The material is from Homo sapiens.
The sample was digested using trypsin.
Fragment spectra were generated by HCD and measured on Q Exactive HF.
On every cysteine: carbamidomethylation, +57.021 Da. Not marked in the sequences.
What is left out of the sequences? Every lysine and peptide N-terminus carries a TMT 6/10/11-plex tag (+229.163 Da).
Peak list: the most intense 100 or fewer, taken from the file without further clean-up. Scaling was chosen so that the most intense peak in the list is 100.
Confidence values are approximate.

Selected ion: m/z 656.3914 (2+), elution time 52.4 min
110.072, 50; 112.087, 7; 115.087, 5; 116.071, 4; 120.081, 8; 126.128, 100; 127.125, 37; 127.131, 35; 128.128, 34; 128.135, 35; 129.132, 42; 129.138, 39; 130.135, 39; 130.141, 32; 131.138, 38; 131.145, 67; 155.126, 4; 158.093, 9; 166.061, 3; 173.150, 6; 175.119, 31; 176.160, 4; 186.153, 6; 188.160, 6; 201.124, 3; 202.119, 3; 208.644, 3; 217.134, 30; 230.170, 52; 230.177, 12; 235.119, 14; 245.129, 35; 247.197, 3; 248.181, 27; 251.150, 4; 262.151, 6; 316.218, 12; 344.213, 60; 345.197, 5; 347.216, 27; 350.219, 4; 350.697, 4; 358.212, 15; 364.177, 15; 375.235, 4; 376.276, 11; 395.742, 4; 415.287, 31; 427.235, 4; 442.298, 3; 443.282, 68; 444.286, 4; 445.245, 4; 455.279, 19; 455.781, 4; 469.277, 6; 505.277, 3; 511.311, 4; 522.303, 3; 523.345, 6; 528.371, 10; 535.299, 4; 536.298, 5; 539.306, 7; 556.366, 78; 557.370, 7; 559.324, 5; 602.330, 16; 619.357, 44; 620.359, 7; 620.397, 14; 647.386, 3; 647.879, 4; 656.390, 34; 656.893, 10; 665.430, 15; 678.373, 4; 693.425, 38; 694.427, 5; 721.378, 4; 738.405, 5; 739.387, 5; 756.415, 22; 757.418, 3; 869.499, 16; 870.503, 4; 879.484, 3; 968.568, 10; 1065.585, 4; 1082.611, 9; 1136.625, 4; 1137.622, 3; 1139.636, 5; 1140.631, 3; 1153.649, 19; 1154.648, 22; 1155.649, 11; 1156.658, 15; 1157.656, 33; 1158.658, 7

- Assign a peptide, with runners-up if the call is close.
  NVIHPFLSR
Conf.: confident

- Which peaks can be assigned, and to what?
  imm H: 110.072
imm R-NH3: 112.087
imm F: 120.081
tag reporter: 126.128
tag reporter: 127.125
tag reporter: 127.131
tag reporter: 128.128
tag reporter: 128.135
tag reporter: 129.132
tag reporter: 129.138
tag reporter: 130.135
tag reporter: 130.141
tag reporter: 131.138
tag reporter: 131.145
y1-NH3: 158.093
y1: 175.119
int LS: 201.124
int PF-CO: 217.134
tag ion: 230.170
int HP: 235.119
int PF: 245.129
int IH: 251.150
y2: 262.151
a1: 316.218
b1: 344.213
b4++: 347.216
int VIH: 350.219
y3-NH3: 358.212
y3: 375.235
b5++: 395.742
a2: 415.287
b2: 443.282
b2 isotope: 444.286
int PFLS: 445.245
b6++: 469.277
y4-NH3: 505.277
y4: 522.303
a3: 528.371
b3: 556.366
b3 isotope: 557.370
y5-NH3: 602.330
y5: 619.357
y5 isotope: 620.359
p-H2O++: 647.386
p-NH3++: 647.879
p++: 656.390
p++ isotope: 656.893
a4: 665.430
b4: 693.425
b4 isotope: 694.427
y6-H2O: 738.405
y6-NH3: 739.387
y6: 756.415
y6 isotope: 757.418
y7: 869.499
y7 isotope: 870.503
y8: 968.568

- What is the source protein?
  Valine--tRNA ligase (VARS1, P26640), residues 563 to 571.

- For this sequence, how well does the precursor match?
  By calculation the m/z is 656.3904, which means an error of +1.6 ppm.